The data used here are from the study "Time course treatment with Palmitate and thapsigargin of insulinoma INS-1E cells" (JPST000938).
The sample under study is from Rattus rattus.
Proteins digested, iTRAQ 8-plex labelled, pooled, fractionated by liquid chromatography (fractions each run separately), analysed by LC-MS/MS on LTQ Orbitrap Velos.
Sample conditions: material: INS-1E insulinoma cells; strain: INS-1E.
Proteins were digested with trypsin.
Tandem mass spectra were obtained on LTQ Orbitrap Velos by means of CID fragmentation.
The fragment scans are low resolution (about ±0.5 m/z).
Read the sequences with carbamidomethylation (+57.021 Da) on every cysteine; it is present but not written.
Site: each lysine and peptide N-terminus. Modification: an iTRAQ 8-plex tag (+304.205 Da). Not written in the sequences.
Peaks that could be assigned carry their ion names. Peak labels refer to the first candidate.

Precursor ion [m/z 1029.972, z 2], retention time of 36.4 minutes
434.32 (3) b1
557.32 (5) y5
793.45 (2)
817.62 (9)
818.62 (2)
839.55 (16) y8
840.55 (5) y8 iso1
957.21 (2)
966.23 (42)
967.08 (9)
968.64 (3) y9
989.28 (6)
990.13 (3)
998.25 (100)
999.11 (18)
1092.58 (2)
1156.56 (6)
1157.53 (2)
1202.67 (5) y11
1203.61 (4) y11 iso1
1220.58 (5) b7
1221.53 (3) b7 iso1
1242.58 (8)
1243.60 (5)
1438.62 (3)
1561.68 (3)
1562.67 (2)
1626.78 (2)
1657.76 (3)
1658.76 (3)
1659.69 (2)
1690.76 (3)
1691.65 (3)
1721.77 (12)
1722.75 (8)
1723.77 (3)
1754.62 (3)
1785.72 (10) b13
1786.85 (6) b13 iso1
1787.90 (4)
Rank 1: EM(ox)M(ox)ESFEGPQPADVR
Confidence: strong, 90%
Alternatives: none close
Modifications: oxidation on M2 and oxidation on M3
Protein: RNA-binding protein 5 (Rbm5, B2GV05)
Stretches of unproven order: M2-E4, S5-F6, G8-Q10, P11-D13, V14-R15